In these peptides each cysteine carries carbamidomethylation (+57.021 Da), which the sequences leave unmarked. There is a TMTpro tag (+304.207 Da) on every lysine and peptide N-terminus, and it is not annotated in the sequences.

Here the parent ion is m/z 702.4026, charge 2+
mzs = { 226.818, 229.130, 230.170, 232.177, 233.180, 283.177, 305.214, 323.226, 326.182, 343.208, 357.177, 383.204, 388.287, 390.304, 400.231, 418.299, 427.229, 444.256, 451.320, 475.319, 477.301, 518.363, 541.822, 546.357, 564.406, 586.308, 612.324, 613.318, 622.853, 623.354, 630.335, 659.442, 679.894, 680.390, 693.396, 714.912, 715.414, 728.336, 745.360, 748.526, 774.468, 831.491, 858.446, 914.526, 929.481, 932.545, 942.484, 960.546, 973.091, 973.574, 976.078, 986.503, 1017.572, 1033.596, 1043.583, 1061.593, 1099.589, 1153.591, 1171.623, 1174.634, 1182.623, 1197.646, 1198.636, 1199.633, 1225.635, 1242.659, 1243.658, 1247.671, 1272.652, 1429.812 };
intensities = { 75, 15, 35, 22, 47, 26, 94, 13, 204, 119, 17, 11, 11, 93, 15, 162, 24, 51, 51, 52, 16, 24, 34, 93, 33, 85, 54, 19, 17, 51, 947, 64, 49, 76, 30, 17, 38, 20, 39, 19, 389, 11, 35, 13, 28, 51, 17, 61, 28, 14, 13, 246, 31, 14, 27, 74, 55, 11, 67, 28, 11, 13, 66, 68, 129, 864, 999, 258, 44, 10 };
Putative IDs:
1. IGALDWTPAR | 0.99
PTMs: only the fixed ones
Molecular formula: C58[13C]7H103N15[15N]2O17
Calculated mass: 1402.7893 Da
Precursor mass error: +0.9 ppm
Matched intensity: 46%
Bonds covered: 7 of 9
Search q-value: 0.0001
Marked peaks: 229.130 -> y2-NH3; 305.214 -> tag ion; 326.182 -> y3-NH3; 343.208 -> y3; 357.177 -> int(GALD); 390.304 -> a1; 418.299 -> b1; 427.229 -> y4-NH3; 444.256 -> y4; 475.319 -> b2; 518.363 -> a3; 546.357 -> b3; 612.324 -> y5-H2O; 630.335 -> y5; 659.442 -> b4; 693.396 -> parent-H2O^2+; 728.336 -> y6-NH3; 745.360 -> y6; 774.468 -> b5; 858.446 -> y7; 929.481 -> y8; 932.545 -> a6; 960.546 -> b6; 986.503 -> y9; 1033.596 -> a7; 1043.583 -> b7-H2O; 1061.593 -> b7

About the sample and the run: Digestion enzyme: trypsin. The experiment used Orbitrap Fusion Lumos as its mass spectrometer.